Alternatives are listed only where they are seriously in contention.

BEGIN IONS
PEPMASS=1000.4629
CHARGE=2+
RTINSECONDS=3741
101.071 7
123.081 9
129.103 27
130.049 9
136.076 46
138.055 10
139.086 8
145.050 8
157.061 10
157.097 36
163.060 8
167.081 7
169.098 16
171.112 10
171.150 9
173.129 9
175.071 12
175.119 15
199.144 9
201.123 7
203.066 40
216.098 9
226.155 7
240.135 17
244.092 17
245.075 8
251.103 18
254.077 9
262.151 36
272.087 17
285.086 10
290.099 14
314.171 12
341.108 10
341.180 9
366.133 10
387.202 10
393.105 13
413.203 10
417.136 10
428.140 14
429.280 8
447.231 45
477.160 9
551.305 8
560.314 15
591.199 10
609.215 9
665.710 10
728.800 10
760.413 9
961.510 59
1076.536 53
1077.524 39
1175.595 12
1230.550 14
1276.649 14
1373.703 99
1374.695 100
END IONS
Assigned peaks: 175.12 y1 +R, 262.15 y2 +S, 447.23 y4 +GQ, 560.31 y5 +L, 961.51 y9, 1076.54 y10 +D, 1175.60 y11 +V, 1276.65 y12 +T, 1373.70 y13 +P, 203.07 b2 +SD, 290.10 b3 +S, 272.09 b3-H2O, 609.22 b6-H2O, 175.07 a2, 171.11 int LG, 173.13 int TV-CO, 201.12 int TV, 216.10 int QS, 251.10 int SY, 413.20 int PTVD, 101.07 immonium Q, 136.08 immonium Y, 1374.70 y13 isotope
Leading candidate: SDSSSYPTVDSNSLLGQSR (0.99)
Molecular formula: C81H130N24O35; Precursor error: -0.9 ppm; Intensity explained: 60%; Backbone bonds with an ion: 11 of 18; Neutral mass: 1998.911 Da; Order not fixed by the main ion series: S1-D2, S4-Y6, S11-L14, G16-Q17

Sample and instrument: Sample origin: Homo sapiens. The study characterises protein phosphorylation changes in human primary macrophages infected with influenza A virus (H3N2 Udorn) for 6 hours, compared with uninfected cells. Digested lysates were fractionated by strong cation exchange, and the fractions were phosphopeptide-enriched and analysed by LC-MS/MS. Peptides were fragmented with HCD.